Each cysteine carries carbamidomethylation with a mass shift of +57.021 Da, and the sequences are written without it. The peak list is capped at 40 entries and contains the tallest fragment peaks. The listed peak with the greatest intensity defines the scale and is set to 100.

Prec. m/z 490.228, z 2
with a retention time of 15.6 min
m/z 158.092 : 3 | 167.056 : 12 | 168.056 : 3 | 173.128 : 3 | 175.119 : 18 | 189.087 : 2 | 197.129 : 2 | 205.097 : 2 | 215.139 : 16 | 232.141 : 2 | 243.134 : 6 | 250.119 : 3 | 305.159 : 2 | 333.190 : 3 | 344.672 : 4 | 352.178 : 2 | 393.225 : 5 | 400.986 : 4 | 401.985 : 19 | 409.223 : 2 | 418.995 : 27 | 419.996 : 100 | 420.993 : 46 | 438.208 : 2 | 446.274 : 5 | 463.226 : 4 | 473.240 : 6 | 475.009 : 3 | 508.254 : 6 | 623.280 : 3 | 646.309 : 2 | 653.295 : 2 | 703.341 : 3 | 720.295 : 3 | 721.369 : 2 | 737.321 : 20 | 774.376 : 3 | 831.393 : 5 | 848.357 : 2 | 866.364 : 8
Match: LENDDAFR
Probability: 99%
Monoisotopic mass: 978.4407 Da; Share of listed intensity explained: 25%; Backbone bonds with an ion: 6 of 7; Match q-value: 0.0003; Neutral mass: 978.441 Da; Stretches of unproven order: A6-F7
Matched peaks: 158.09: y(1)-NH3; 175.12: y(1); 215.14: a(2); 243.13: b(2); 305.16: y(2)-NH3; 393.23: y(3); 508.25: y(4); 623.28: y(5); 720.30: y(6)-NH3; 737.32: y(6); 848.36: y(7)-H2O; 866.36: y(7)

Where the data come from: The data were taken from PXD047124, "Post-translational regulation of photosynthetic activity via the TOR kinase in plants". The sample derives from Nicotiana benthamiana. The sample: material: leaf; treatment: biotin labelling; time: 30 min; extract: streptavidin enrichment of biotinylated proteins. The digesting enzyme was trypsin. Setup: Q Exactive, HCD.